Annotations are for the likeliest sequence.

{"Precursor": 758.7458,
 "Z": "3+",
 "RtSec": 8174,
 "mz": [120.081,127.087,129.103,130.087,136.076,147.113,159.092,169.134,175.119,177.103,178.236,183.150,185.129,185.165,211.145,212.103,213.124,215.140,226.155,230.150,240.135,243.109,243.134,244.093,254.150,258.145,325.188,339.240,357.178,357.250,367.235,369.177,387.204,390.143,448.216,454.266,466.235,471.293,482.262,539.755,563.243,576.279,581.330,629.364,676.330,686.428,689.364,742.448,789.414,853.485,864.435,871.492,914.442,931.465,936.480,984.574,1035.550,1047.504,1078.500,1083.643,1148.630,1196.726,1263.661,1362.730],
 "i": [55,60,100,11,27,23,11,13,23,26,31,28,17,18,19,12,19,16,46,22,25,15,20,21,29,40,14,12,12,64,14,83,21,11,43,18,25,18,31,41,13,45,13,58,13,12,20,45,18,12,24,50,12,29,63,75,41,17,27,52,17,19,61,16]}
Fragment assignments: 120.081 -> immonium F; 129.103 -> a1; 130.087 -> y1-NH3; 147.113 -> y1; 183.150 -> internal PL-CO; 211.145 -> internal PL; 212.103 -> internal NP; 215.140 -> internal IE-CO; 230.150 -> a2; 240.135 -> b2-H2O; 243.109 -> internal NQ; 243.134 -> internal IE; 258.145 -> b2; 325.188 -> internal NPL; 339.240 -> y3-H2O; 357.250 -> y3; 387.204 -> b3-H2O; 390.143 -> internal NQM[+15.9949]; 454.266 -> y4-NH3; 471.293 -> y4; 576.279 -> b5; 629.364 -> y6; 689.364 -> b6; 742.448 -> y7; 853.485 -> y8-H2O; 871.492 -> y8; 914.442 -> b8-NH3; 931.465 -> b8; 984.574 -> y9; 1078.500 -> b9; 1083.643 -> y10; 1196.726 -> y11
Leading candidate: [+57.0215]-VTFNGLNQM[+15.9949]IVIELGTNPLK 0.55
Neutral mass: 2273.216 Da

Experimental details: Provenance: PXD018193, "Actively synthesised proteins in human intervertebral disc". The sample material stems from Homo sapiens. The enzyme used for digestion was trypsin. Fragmentation was carried out by HCD, with Orbitrap Fusion Lumos as the instrument.